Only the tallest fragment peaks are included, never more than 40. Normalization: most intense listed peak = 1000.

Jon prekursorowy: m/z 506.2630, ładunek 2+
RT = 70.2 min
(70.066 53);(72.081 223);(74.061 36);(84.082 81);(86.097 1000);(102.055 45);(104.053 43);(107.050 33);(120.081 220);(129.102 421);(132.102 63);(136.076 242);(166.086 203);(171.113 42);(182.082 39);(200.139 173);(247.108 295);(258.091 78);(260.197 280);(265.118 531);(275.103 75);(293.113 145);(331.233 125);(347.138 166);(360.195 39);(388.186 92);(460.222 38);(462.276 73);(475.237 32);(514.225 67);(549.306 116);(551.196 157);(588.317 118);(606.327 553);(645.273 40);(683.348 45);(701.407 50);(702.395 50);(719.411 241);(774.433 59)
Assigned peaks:
y1	132.102
y2	260.197
y3	331.233
y4	462.276
y5	549.306
y6	606.327
y7	719.411
b2	293.113
y6-H2O	588.317
y7-H2O	701.407
b2-H2O	275.103
b3-H2O	388.186
a1	102.055
a2	265.118
internal LG	171.113
internal AK	200.139
internal GSMA	347.138
K-NH3 immonium	84.082
L/I immonium	86.097
M immonium	104.053
Y immonium	136.076
Suggested sequence: EYLGSMAKI
Chance of being right: 0.99
Elemental formula: C45H74N10O14S | Mass error: +0.8 ppm | Matched intensity: 67% | Bonds covered: 7 of 8 | Protein match: Exocyst complex component 7 (EXOC7, Q9UPT5) | Protein's organism: Homo sapiens | Observed mass: 1010.511 Da

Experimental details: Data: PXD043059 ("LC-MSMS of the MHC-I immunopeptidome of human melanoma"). Material from Homo sapiens was analysed. Sample details: extract: MHC class I immunoprecipitated peptides. The workflow contained no protease digestion step. The peptides were measured on orbitrap.